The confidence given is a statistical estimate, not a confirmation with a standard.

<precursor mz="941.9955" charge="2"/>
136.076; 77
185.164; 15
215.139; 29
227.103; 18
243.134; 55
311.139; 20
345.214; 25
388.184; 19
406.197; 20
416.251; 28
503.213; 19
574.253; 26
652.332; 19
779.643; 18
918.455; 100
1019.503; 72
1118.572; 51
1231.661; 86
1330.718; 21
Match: ELYFVLVTPEFEAPTK (very strong, 99%)
Modifications: none
Monoisotopic mass: 1881.9764 Da
Explained intensity: 95%
Cleavages seen: 9 of 15
Measured neutral mass: 1881.976 Da
Residues the ladder does not order: E1-L2, P9-E12, P14-K16
Fragment ions:
345.214,y3
416.251,y4
918.455,y8
1019.503,y9
1118.572,y10
1231.661,y11
1330.718,y12
243.134,b2
406.197,b3
652.332,b5
388.184,b3-H2O
215.139,a2
227.103,internal PE
311.139,internal YF
503.213,internal PEFE
574.253,internal PEFEA
136.076,Imm-Y

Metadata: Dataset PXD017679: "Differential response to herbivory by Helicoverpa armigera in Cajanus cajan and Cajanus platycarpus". The sample was sourced from Cajanus cajan. Recorded for this sample: material: leaf. Cleavage enzyme: trypsin. Mass spectrometer: Q Exactive HF.